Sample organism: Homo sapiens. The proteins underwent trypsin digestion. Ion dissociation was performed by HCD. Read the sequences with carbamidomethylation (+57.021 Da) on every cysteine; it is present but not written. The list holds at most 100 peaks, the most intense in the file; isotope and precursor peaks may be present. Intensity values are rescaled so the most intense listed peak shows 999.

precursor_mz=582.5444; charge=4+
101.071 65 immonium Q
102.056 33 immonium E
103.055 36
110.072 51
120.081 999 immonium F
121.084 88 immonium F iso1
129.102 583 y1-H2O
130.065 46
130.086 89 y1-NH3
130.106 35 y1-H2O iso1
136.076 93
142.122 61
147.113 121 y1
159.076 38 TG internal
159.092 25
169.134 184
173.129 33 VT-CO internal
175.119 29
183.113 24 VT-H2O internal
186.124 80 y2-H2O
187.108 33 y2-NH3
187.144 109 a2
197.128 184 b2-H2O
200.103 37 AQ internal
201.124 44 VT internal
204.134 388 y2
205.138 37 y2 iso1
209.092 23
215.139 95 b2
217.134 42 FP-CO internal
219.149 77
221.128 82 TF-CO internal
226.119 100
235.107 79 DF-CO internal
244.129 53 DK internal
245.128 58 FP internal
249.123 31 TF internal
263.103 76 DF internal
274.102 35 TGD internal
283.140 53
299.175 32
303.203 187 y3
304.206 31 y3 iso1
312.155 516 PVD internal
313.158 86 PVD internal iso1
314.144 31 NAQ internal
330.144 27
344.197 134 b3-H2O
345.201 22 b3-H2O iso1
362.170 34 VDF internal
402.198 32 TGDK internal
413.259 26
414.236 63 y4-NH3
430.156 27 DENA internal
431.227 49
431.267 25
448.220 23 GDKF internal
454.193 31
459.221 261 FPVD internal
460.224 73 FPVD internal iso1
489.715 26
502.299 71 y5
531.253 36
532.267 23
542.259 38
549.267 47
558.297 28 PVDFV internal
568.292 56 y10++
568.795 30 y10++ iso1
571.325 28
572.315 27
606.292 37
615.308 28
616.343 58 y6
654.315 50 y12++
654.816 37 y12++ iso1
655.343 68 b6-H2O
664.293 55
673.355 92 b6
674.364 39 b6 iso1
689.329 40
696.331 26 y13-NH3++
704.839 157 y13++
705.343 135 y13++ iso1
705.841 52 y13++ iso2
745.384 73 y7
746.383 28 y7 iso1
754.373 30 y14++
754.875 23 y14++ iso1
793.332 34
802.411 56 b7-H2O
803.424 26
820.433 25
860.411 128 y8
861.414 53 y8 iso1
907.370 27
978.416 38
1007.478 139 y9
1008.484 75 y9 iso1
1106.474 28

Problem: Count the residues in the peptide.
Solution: The peptide is 21 residues long.

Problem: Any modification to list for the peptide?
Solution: No, nothing to report.

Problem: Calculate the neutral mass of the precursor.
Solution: By the relation M = (m/z − 1.00728) × 4, M is 2326.148 Da.

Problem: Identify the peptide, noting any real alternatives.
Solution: ITFPVDFVTGDKFDENAQVGK
Confidence: 99%
Runners-up: nothing close

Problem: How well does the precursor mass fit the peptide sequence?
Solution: We calculate m/z 582.5443, so the error is +0.2 ppm.